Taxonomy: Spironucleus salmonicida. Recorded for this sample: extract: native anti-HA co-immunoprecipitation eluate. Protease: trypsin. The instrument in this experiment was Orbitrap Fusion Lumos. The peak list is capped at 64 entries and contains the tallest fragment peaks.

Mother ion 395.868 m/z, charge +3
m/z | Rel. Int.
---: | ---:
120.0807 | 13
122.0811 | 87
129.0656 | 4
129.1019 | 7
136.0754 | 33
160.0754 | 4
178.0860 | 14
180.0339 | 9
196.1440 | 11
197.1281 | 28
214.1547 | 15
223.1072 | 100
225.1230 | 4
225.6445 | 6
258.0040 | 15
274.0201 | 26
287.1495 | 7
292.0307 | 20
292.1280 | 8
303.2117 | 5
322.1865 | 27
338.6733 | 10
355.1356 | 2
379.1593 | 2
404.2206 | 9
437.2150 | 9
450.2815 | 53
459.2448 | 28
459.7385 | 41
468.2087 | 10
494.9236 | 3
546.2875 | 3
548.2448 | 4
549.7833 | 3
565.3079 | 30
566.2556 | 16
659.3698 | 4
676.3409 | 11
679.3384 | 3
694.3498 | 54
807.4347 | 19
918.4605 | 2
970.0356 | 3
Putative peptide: SYQIEDFRK
Probability: 99%
Modified residues: none; Elemental formula: C53H80N14O17; Theoretical neutral mass: 1184.5826 Da; Share of listed intensity explained: 58%; Bond coverage: 6 of 8; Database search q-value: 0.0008; Protein match: 40S ribosomal protein S6 (SS50377_15858, V6LIB3); Neutral mass: 1184.582 Da
Peak labels: [(303.2117, "y2"), (450.2815, "y3"), (225.6445, "y3++"), (565.3079, "y4"), (694.3498, "y5"), (807.4347, "y6"), (404.2206, "y6++"), (549.7833, "y8++"), (379.1593, "b3"), (129.1019, "y1-H2O"), (676.3409, "y5-H2O"), (338.6733, "y5-H2O++"), (918.4605, "y7-NH3"), (459.2448, "y7-H2O++"), (459.7385, "y7-NH3++"), (223.1072, "a2"), (292.1280, "YQ internal"), (548.2448, "EDFR internal"), (120.0807, "F immonium"), (136.0754, "Y immonium")]